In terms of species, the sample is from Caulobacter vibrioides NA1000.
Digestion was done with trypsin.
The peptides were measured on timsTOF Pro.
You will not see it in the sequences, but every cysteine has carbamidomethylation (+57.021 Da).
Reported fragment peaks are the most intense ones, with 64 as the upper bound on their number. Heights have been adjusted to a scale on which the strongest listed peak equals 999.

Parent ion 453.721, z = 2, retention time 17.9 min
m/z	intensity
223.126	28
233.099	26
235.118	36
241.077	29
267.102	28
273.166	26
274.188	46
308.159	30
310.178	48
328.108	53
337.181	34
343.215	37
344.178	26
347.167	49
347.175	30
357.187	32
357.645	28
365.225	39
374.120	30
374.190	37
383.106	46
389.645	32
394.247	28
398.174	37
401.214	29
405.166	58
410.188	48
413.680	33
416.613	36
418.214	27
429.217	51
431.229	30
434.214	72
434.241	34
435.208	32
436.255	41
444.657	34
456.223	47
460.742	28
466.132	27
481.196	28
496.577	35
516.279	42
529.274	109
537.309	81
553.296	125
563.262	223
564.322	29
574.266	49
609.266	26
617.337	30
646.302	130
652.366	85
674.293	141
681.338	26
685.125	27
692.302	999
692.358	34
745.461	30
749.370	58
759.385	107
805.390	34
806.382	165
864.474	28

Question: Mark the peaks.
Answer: 274.188 = y(2) +VR, 434.214 = y(3) +C, 563.262 = y(4) +E, 692.302 = y(5) +E, 805.390 = y(6) +I, 344.178 = b(3) +TIE, 674.293 = y(5)-H2O

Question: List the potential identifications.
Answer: TIEECVR (near certain, 99%)

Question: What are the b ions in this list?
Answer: b3.

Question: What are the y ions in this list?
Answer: y2, y3, y4, y5 and y6.

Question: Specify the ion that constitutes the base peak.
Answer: m/z 692.302 is assigned as y(5), that is, the last 5 residues (EECVR), charge 1+.

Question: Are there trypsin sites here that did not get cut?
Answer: Missed cleavages: none.